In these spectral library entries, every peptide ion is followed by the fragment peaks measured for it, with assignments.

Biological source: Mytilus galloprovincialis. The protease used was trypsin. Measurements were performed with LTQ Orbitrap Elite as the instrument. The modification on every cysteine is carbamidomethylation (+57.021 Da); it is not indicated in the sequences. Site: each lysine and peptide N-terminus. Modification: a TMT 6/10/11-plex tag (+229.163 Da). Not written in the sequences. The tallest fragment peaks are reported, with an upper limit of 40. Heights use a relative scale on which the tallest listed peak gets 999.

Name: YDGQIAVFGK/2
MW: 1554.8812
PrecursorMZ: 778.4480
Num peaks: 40
110.071 30
173.150 58
175.119 36
186.153 78
230.170 837 cleaved tag
251.247 882
253.242 596
253.254 999
255.249 776
255.261 479
257.255 756
259.262 405
259.274 344
261.269 637
279.178 31
301.115 50 DGQ internal
365.238 111 a1+
375.312 70
376.276 120 y1+
393.233 92 b1+
433.299 156 y2+
508.260 262 b2+
565.282 112 b3+
580.365 229 y3+
582.309 79
665.347 231 a4+
679.434 100 y4+
693.340 479 b4+
750.472 173 y5+
806.425 279 b5+
849.461 41 a6+
863.555 76 y6+
877.463 339 b6+
976.533 83 b7+
1048.626 30 y8+
1123.584 31
1298.758 29
1398.748 69
1400.761 32
1401.774 79
Confidence: 99%

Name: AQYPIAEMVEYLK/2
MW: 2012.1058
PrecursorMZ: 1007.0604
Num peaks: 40
120.081 52
173.150 81
183.149 120
186.153 108
211.145 70
230.170 701 cleaved tag
253.241 864
253.254 951
255.248 999
257.255 57
257.268 54
259.275 93
273.212 135 a1+
282.182 66 PIA internal
301.207 488 b1+
332.127 66 AEM internal
376.276 234 y1+
401.271 199 a2+
411.225 152 PIAE internal
429.265 711 b2+
489.359 69 y2+
542.265 63 PIAEM internal
564.333 326 a3+
592.330 313 b3+
652.421 138 y3+
774.468 65 a5+
781.464 79 y4+
802.461 120 b5+
873.501 68 b6+
967.801 55
1002.542 146 b7+
1011.570 90 y6+
1029.698 51
1133.582 74 b8+
1145.551 68
1232.245 66
1457.421 59
1462.416 58
1527.768 59
1958.189 76
Confidence: 99%